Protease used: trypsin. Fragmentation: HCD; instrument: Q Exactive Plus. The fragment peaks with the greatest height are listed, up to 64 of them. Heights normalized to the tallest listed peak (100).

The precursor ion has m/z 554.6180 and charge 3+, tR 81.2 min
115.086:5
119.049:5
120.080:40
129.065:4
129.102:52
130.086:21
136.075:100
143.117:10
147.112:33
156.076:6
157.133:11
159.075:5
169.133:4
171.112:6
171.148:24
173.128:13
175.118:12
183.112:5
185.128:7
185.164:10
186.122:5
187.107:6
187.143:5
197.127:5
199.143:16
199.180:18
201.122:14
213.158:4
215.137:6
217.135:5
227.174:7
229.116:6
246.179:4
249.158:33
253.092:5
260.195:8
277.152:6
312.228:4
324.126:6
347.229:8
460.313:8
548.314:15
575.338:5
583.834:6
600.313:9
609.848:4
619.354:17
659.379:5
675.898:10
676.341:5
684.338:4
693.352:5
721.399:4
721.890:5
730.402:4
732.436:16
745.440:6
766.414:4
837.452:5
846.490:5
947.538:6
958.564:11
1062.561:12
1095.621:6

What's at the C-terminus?
That is lysine (K).

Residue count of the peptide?
The peptide is 15 residues long.

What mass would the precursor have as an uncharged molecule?
The neutral mass is 1660.832 Da, from (m/z − 1.00728) × 3.

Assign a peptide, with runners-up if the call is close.
YLADHDTTGLDISIK - confident

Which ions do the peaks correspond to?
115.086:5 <?>
119.049:5 <?>
120.080:40 <?>
129.065:4 <?>
129.102:52 <y1-H2O>
130.086:21 <y1-NH3>
136.075:100 <immonium Y>
143.117:10 <?>
147.112:33 <y1>
156.076:6 <?>
157.133:11 <?>
159.075:5 <?>
169.133:4 <?>
171.112:6 <?>
171.148:24 <?>
173.128:13 <?>
175.118:12 <?>
183.112:5 <?>
185.128:7 <?>
185.164:10 <?>
186.122:5 <?>
187.107:6 <?>
187.143:5 <?>
197.127:5 <?>
199.143:16 <?>
199.180:18 <?>
201.122:14 <?>
213.158:4 <?>
215.137:6 <?>
217.135:5 <?>
227.174:7 <?>
229.116:6 <?>
246.179:4 <?>
249.158:33 <a2>
253.092:5 <?>
260.195:8 <y2>
277.152:6 <b2>
312.228:4 <?>
324.126:6 <ADH internal>
347.229:8 <y3>
460.313:8 <y4>
548.314:15 <?>
575.338:5 <y5>
583.834:6 <?>
600.313:9 <y11++>
609.848:4 <?>
619.354:17 <?>
659.379:5 <?>
675.898:10 <?>
676.341:5 <?>
684.338:4 <y13-H2O++>
693.352:5 <y13++>
721.399:4 <?>
721.890:5 <?>
730.402:4 <?>
732.436:16 <?>
745.440:6 <y7>
766.414:4 <?>
837.452:5 <?>
846.490:5 <y8>
947.538:6 <y9>
958.564:11 <?>
1062.561:12 <y10>
1095.621:6 <?>

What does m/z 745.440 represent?
The ion y7 gives the peak at m/z 745.440; it corresponds to the last 7 residues (GLDISIK), charge 1+.